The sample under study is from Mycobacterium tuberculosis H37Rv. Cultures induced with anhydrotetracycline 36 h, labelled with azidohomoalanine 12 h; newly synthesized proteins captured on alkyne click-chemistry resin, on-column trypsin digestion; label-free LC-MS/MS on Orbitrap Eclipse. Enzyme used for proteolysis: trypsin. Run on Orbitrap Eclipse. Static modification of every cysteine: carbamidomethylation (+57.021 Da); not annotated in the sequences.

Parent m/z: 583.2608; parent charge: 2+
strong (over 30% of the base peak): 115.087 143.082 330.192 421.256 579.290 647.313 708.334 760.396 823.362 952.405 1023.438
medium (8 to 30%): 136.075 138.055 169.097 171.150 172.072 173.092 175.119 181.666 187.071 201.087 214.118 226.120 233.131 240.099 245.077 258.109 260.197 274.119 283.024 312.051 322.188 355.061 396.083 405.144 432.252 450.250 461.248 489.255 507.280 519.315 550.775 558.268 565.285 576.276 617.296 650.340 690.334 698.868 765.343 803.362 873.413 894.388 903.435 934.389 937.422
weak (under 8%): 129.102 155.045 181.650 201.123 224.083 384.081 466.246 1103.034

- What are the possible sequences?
  AAAEDEEQFR, confident

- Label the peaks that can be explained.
  823.362 y6, 1023.438 y8, 952.405 y7, 708.334 y5, 143.082 b2, 579.290 y4, 115.087 a2, 175.119 y1, 934.389 y7-H2O, 450.250 y3, 322.188 y2, 214.118 b3
Likely also present: ADAM[Oxidation]LADAQSR/2 at m/z 582.77, with 187.071 b2, 258.109 b3, 405.144 b4, 461.248 y4, 576.276 y5, 647.313 y6, 760.396 y7